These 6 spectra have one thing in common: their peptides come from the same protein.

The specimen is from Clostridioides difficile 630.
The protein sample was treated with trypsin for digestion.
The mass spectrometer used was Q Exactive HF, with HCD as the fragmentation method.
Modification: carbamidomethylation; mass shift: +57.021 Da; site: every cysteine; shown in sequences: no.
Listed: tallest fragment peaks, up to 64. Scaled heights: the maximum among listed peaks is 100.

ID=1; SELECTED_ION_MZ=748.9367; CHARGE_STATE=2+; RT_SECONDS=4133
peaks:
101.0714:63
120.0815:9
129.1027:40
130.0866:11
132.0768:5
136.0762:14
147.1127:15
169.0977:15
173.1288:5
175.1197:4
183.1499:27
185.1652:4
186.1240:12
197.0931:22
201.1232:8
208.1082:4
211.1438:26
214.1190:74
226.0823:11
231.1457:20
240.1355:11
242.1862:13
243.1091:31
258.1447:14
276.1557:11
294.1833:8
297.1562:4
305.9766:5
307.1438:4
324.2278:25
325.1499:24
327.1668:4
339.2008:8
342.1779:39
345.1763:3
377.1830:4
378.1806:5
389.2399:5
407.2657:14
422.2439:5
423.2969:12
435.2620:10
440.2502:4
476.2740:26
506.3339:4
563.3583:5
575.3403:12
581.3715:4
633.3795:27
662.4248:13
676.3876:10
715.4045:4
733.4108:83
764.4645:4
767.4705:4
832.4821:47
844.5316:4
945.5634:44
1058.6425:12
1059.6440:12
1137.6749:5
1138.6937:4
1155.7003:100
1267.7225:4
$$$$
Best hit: VNQPILVGTVSIEK (confidence 99%)
Assignments: imm(Q) 101.0714; y1-H2O 129.1027; y1-NH3 130.0866; y1 147.1127; internal TV-CO 173.1288; internal PI-CO 183.1499; a2 186.1240; b2-NH3 197.0931; internal TV 201.1232; internal PI 211.1438; b2 214.1190; internal NQ 243.1091; y2-H2O 258.1447; y2 276.1557; internal PIL 324.2278; b3-NH3 325.1499; internal QPI 339.2008; b3 342.1779; internal GTVS 345.1763; y3 389.2399; internal PILV 423.2969; y4 476.2740; y5 575.3403; y12-H2O²⁺ 633.3795; y6 676.3876; y7-H2O 715.4045; y7 733.4108; b7 764.4645; y8 832.4821; y9 945.5634; y10 1058.6425; y10 13C 1059.6440; y11 1155.7003

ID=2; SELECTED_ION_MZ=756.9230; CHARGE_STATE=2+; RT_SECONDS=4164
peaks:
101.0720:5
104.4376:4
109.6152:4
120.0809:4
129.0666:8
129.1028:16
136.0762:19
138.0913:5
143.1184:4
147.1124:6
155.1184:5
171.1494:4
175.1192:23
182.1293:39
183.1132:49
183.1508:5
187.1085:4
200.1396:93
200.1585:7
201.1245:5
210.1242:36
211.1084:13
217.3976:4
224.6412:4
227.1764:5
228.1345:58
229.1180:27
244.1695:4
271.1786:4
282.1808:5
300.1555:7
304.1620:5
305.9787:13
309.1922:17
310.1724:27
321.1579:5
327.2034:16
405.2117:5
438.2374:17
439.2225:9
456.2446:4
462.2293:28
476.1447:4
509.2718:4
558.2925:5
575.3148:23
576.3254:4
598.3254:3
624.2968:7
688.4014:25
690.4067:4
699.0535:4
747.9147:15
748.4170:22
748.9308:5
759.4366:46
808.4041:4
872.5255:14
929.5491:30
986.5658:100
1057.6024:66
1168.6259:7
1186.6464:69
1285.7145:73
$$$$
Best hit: QVVEAGGLAIIGTER (confidence 99%)
Assignments: a1 101.0720; internal AG 129.0666; y1 175.1192; a2 200.1396; internal VE-CO 201.1245; b2-H2O 210.1242; b2-NH3 211.1084; internal II 227.1764; b2 228.1345; internal VE 229.1180; internal VEA 300.1555; y2 304.1620; b3-H2O 309.1922; b3 327.2034; y3 405.2117; b4-H2O 438.2374; b4-NH3 439.2225; b4 456.2446; y4 462.2293; b5-H2O 509.2718; y5-NH3 558.2925; y5 575.3148; b7-NH3 624.2968; y6 688.4014; parent-H2O²⁺ 747.9147; parent-NH3²⁺ 748.4170; y7 759.4366; y8 872.5255; y9 929.5491; y10 986.5658; y11 1057.6024; y12-H2O 1168.6259; y12 1186.6464; y13 1285.7145

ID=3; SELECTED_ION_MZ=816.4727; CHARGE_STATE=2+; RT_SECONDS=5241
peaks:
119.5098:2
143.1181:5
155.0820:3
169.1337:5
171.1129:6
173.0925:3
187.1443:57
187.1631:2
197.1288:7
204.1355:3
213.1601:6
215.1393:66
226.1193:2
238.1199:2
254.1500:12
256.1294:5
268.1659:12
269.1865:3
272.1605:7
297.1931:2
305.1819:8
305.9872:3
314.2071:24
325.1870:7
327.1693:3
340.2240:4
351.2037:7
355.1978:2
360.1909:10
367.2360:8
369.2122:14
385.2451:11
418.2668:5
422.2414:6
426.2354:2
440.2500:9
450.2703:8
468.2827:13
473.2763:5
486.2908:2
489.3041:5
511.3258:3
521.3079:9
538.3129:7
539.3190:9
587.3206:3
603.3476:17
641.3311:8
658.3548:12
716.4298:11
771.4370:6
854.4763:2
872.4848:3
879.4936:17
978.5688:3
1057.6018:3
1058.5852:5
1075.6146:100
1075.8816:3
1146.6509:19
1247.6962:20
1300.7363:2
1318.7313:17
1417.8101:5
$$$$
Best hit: TLVATAPVYLNALTGK (confidence 99%)
Assignments: internal VA-CO 143.1181; internal AT-H2O 155.0820; internal VA 171.1129; internal AT 173.0925; a2 187.1443; b2-H2O 197.1288; y2 204.1355; internal LV 213.1601; b2 215.1393; internal VAT-H2O 254.1500; internal APV 268.1659; internal VAT 272.1605; y3 305.1819; b3 314.2071; internal PVY 360.1909; b4-H2O 367.2360; internal TAPV 369.2122; b4 385.2451; y4 418.2668; y8²⁺ 440.2500; b5-H2O 468.2827; internal PVYL 473.2763; b5 486.2908; y5 489.3041; y10²⁺ 538.3129; b6-H2O 539.3190; internal PVYLN 587.3206; y6 603.3476; internal PVYLNA 658.3548; y7 716.4298; y8 879.4936; y9 978.5688; y10-H2O 1057.6018; y10-NH3 1058.5852; y10 1075.6146; y11 1146.6509; y12 1247.6962; y13-H2O 1300.7363; y13 1318.7313; y14 1417.8101

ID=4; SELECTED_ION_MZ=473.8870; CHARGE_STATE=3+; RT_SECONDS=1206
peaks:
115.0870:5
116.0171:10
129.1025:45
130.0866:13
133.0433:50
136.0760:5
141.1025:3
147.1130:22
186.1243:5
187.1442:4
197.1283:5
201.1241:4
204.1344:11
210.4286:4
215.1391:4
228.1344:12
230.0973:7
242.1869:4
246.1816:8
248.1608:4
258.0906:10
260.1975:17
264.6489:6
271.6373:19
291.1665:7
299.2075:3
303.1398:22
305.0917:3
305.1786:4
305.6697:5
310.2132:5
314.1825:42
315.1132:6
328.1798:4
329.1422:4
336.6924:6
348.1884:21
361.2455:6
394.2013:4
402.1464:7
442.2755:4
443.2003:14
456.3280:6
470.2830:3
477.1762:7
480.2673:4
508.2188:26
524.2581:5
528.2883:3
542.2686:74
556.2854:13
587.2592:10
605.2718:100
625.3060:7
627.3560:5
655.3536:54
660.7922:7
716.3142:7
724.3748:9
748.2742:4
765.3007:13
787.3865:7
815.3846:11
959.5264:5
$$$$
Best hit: VGRNDLCPCGSGK (confidence 99%)
Assignments: a2 129.1025; y1-NH3 130.0866; imm(C(cam)) 133.0433; y1 147.1130; y2-H2O 186.1243; y2 204.1344; internal CP-CO 230.0973; internal CP 258.0906; b5²⁺ 271.6373; y3 291.1665; y6²⁺ 303.1398; internal CGS 305.0917; internal PCG 315.1132; b6²⁺ 328.1798; y4 348.1884; internal PCGS 402.1464; internal GRND 443.2003; y5 508.2188; b5-H2O 524.2581; b5 542.2686; y6-H2O 587.2592; y6 605.2718; a6 627.3560; b6 655.3536; y12²⁺ 660.7922; y7-NH3 748.2742; y7 765.3007; a7 787.3865; b7 815.3846

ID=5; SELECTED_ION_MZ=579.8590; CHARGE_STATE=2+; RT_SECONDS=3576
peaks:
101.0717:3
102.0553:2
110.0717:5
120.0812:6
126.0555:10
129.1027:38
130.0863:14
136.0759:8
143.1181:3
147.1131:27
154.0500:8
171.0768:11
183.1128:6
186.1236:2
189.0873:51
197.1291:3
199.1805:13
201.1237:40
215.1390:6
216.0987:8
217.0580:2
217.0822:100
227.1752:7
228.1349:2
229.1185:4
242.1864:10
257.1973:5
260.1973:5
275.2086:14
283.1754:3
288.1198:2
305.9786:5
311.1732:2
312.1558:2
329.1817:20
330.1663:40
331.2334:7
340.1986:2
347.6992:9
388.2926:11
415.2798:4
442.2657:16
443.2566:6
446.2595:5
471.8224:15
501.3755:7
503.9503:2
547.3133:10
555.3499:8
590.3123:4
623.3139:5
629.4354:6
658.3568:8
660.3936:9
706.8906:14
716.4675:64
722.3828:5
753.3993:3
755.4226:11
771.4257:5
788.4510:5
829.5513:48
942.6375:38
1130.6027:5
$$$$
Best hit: SELLSQILKK (confidence 99%)
Assignments: imm(Q) 101.0717; imm(E) 102.0553; y1-H2O 129.1027; y1-NH3 130.0863; y1 147.1131; internal LS-H2O 183.1128; a2 189.0873; internal LL-CO 199.1805; internal LS 201.1237; internal SQ 216.0987; b2 217.0822; internal LL 227.1752; internal LK 242.1864; y2-H2O 257.1973; y2 275.2086; internal LSQ-H2O 311.1732; b3-H2O 312.1558; internal LSQ 329.1817; b3 330.1663; y3 388.2926; y7²⁺ 415.2798; internal LLSQ 442.2657; y8²⁺ 471.8224; y4 501.3755; y5 629.4354; y6 716.4675; b7 771.4257; y7 829.5513; y8 942.6375

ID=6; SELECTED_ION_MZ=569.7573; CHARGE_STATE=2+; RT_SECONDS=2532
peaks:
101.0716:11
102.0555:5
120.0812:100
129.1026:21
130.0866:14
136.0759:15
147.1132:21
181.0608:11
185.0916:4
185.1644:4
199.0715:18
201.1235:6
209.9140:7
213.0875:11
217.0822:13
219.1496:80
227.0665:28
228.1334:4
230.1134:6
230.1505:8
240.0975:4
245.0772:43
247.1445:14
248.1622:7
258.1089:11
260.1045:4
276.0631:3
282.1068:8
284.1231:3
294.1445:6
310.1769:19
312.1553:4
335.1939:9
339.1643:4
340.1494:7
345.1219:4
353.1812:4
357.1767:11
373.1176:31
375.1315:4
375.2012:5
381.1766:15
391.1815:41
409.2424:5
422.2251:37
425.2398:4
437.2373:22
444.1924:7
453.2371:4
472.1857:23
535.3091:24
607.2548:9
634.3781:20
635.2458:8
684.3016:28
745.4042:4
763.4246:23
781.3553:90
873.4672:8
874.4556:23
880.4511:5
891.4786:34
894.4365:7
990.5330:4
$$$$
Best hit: EDLPDCVYK (confidence 99%)
Assignments: a1 102.0555; y1-H2O 129.1026; y1-NH3 130.0866; imm(Y) 136.0759; y1 147.1132; a2 217.0822; b2-H2O 227.0665; b2 245.0772; y2 310.1769; b3-H2O 340.1494; internal PDC 373.1176; internal DCV 375.1315; y6²⁺ 391.1815; y3 409.2424; internal PDCV 472.1857; internal PDCVY 635.2458; y5 684.3016; y6 781.3553; y7 894.4365
Another precursor seems to contribute: FVQEVISSTK [z=2] - b2 247.1445; y2 248.1622; y3 335.1939; b3 375.2012; y4 422.2251; y5 535.3091; y6 634.3781; y7 763.4246; y8 891.4786

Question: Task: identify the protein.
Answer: Protein translocase subunit SecA 1 (secA1, Q18CN0).

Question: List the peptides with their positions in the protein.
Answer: TLVATAPVYLNALTGK (107-122), EDLPDCVYK (400-408), VNQPILVGTVSIEK (427-440), SELLSQILKK (441-450), QVVEAGGLAIIGTER (558-572), VGRNDLCPCGSGK (871-883).

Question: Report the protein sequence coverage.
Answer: Coverage: 77 of 891 residues, 9%.